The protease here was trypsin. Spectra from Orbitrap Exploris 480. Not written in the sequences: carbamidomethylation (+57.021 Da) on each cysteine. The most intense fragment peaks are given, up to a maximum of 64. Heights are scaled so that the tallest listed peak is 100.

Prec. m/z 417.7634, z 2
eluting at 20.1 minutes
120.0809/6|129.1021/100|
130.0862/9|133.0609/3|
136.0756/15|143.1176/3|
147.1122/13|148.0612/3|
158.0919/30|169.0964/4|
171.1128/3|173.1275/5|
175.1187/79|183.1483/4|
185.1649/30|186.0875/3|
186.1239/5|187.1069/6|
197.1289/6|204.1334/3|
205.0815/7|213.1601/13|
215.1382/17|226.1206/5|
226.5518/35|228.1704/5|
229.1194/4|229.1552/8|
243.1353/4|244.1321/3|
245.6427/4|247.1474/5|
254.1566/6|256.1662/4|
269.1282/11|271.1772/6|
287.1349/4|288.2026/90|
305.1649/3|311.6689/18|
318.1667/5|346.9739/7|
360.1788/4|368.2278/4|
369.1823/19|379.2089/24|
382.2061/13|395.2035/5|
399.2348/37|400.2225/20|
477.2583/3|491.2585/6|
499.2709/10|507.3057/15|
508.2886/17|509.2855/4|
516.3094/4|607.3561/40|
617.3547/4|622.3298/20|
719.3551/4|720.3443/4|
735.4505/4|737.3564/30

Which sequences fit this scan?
{"VKVIYGR": "95%"}

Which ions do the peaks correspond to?
mz,ion
175.1187,y1+
607.3561,y5+
158.0919,y1-NH3+
508.2886,y4+
136.0756,Imm-Y
491.2585,y4-NH3+
228.1704,b2+
395.2035,y3+
368.2278,y6++
735.4505,y6+

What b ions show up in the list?
b2.